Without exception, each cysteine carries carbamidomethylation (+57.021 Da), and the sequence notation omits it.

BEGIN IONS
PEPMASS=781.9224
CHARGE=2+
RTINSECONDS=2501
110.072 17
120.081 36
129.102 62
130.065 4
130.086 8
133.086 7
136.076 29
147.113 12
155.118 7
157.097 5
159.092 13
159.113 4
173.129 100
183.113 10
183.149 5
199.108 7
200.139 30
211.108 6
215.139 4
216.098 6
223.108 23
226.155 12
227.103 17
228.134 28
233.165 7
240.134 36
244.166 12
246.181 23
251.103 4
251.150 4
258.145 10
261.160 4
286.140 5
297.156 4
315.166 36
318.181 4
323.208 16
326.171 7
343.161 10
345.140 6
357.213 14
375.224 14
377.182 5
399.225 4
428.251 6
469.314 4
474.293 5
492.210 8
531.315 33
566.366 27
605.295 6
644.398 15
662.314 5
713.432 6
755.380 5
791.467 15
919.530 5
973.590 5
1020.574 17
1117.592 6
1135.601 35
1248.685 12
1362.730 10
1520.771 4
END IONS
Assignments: 120.08 (imm. F), 129.10 (internal GV-CO), 157.10 (internal GV), 173.13 (a2), 183.11 (b2-H2O), 200.14 (internal LN-CO), 228.13 (internal LN), 233.17 (internal FL-CO), 240.13 (internal EK-H2O), 246.18 (y2), 258.15 (internal EK), 261.16 (internal FL), 286.14 (internal GVE), 297.16 (b3-H2O), 315.17 (b3), 318.18 (internal FLG), 343.16 (internal NLD), 345.14 (internal DTQ), 357.21 (y3-H2O), 375.22 (y3), 377.18 (internal TQF), 399.23 (internal LGVE), 428.25 (b4), 474.29 (y4), 492.21 (internal DTQF), 531.32 (y5), 644.40 (y6), 791.47 (y7), 919.53 (y8), 1020.57 (y9), 1117.59 (y10-H2O), 1135.60 (y10), 1248.69 (y11), 1362.73 (y12)
Likeliest peptide: SLNLDTQFLGVEKV
Confidence: 0.99
Runners-up: none found
Elemental formula: C70H115N17O23; Precursor error: -3.1 ppm; Bond coverage: 11 of 13; From protein: 60S ribosomal protein L5, putative (PF3D7_1424100, Q8ILL3); Residues: 112-125; Neutral mass: 1561.830 Da; Order not fixed by the main ion series: S1-L2, K13-V14

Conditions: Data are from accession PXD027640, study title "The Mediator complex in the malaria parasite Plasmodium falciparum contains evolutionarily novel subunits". Biological source: Plasmodium falciparum 3D7. Experimental condition: strain: 3D7; genotype: PfMed31 HA-tagged; treatment: bait: PfMed31-HA. The protease used was trypsin. Instrument | Q Exactive.